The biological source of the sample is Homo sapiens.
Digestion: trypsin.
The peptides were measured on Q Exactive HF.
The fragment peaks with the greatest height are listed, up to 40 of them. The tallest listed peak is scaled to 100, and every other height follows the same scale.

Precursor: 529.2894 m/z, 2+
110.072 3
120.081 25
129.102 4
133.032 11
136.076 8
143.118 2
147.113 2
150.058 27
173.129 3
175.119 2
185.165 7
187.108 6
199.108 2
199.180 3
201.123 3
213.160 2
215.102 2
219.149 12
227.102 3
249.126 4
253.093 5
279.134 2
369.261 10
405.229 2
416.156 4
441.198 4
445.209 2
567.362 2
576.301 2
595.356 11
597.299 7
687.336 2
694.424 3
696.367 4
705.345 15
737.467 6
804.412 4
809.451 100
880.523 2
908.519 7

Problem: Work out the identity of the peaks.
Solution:
- 150.06: y_1 +M
- 249.13: y_2 +V
- 213.16: b_2 +LV
- 369.26: b_3 +R
- 595.36: b_5 +PE
- 694.42: b_6 +V
- 809.45: b_7 +D
- 405.23: b_7++
- 908.52: b_8 +V
- 445.21: y_4-H2O
- 185.17: a_2
- 567.36: a_5
- 880.52: a_8
- 187.11: internal-VD-CO
- 199.11: internal-PE-CO
- 215.10: internal-VD
- 227.10: internal-PE
- 441.20: internal-PEVD

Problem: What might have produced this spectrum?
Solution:
* LVRPEVDVM - 99%